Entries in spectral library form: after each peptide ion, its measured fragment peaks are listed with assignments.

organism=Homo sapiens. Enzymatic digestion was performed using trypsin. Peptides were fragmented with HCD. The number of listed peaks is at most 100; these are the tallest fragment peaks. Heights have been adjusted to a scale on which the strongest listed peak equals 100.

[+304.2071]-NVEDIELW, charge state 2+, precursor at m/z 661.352
120.080[1.2%]
141.102[1.4%]
144.080[1.3%]
146.060[6.9%]
159.091[10.3%] (Imm-W)
185.092[1.1%]
188.070[44.5%]
197.128[1.6%]
201.123[5.4%] (int VE-CO)
205.097[20.3%] (y1)
215.139[5.0%] (int IE-CO)
227.066[2.3%] (int ED-H2O)
227.839[9.0%]
227.847[2.1%]
229.117[1.9%] (int VE)
230.170[2.4%]
233.180[1.1%]
243.133[3.2%] (int IE)
245.076[2.7%] (int ED)
305.213[2.2%] (intact tag)
318.180[8.8%] (y2)
324.187[2.3%]
344.145[1.3%] (int VED)
358.160[1.1%] (int EDI)
381.700[1.6%]
391.261[1.6%] (a1)
419.256[21.8%] (b1)
451.318[3.3%]
490.329[4.7%] (a2)
518.324[20.9%] (b2)
619.371[1.9%] (a3)
636.328[1.3%]
647.366[14.3%] (b3)
690.407[1.5%]
737.374[1.3%]
738.378[1.5%]
744.381[1.4%] (b4-H2O)
745.367[1.3%] (b4-NH3)
761.391[1.9%]
762.392[100.0%] (b4)
847.481[3.0%] (a5)
875.476[20.5%] (b5)
960.529[1.0%]
976.523[4.9%] (a6)
1004.518[37.1%] (b6)
1117.602[3.6%] (b7)
Estimated confidence: 0.99

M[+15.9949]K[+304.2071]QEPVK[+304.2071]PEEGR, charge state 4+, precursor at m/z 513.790
136.075[2.8%]
158.092[7.5%] (y1-NH3)
165.069[9.9%]
167.081[3.5%]
169.133[12.1%] (int PV-CO)
175.118[11.2%] (y1)
194.647[8.0%]
195.076[2.7%]
197.128[3.2%] (int PV)
199.107[5.0%] (int EP-CO)
212.103[3.6%]
213.087[2.8%]
227.102[6.0%] (int EP)
227.842[11.1%]
230.113[5.0%] (int QE-CO)
230.170[6.0%]
230.663[2.2%]
232.140[16.0%] (y2)
233.180[2.6%]
240.097[4.4%] (int QE-H2O)
241.081[8.7%]
244.679[4.2%]
258.108[7.0%] (int QE)
258.676[4.5%]
267.189[3.0%]
286.179[3.4%]
294.142[7.5%] (y5^2+)
299.189[2.7%]
300.177[4.0%]
305.213[43.0%] (intact tag)
314.193[3.1%]
315.218[2.5%]
322.706[13.8%]
323.224[3.5%]
329.701[8.1%]
354.705[36.1%] (b3^2+)
356.145[3.1%] (int PEE)
361.182[11.3%] (y3)
364.716[2.4%]
369.713[4.5%]
387.227[2.6%]
388.287[48.3%]
405.314[2.4%]
419.226[2.8%] (b4^2+)
444.779[3.4%]
447.934[2.5%]
451.319[10.7%]
460.320[2.8%]
461.302[14.9%]
485.601[2.2%]
488.314[3.7%]
489.266[3.4%]
489.771[5.4%]
490.021[2.8%]
490.224[4.4%] (y4)
506.265[3.2%]
510.292[12.8%] (y6^2+)
516.345[18.9%] (b2-CH4SO)
548.371[2.6%]
550.601[3.7%]
559.826[6.9%] (y7^2+)
560.370[6.2%]
562.349[2.7%]
570.250[5.3%] (y5-NH3)
570.294[2.6%]
579.378[2.7%]
580.343[33.7%] (b2)
587.276[39.0%] (y5)
589.362[3.5%]
599.314[3.1%]
599.841[2.5%] (y8-NH3^2+)
600.985[2.5%]
607.852[3.6%]
608.353[100.0%] (y8^2+)
629.428[6.5%] (int PVK[+304.2071])
635.316[3.5%]
636.039[3.1%]
639.034[3.0%]
646.335[2.5%]
649.842[6.3%]
663.868[6.4%] (y9-H2O^2+)
672.873[9.5%] (y9^2+)
690.409[3.7%] (int K[+304.2071]QE)
700.392[3.7%]
718.403[10.8%]
719.385[2.5%]
727.898[2.5%] (y10-H2O^2+)
728.389[7.2%] (y10-NH3^2+)
736.903[6.3%] (y10^2+)
759.419[2.9%]
773.444[2.8%] (b8-NH3^2+)
866.503[2.9%]
1038.541[2.2%]
1053.566[5.1%]
1054.562[10.9%]
1055.562[14.4%]
1058.571[9.7%]
1059.576[12.1%]
1060.580[15.0%]
1184.608[2.2%]
Estimated confidence: 0.99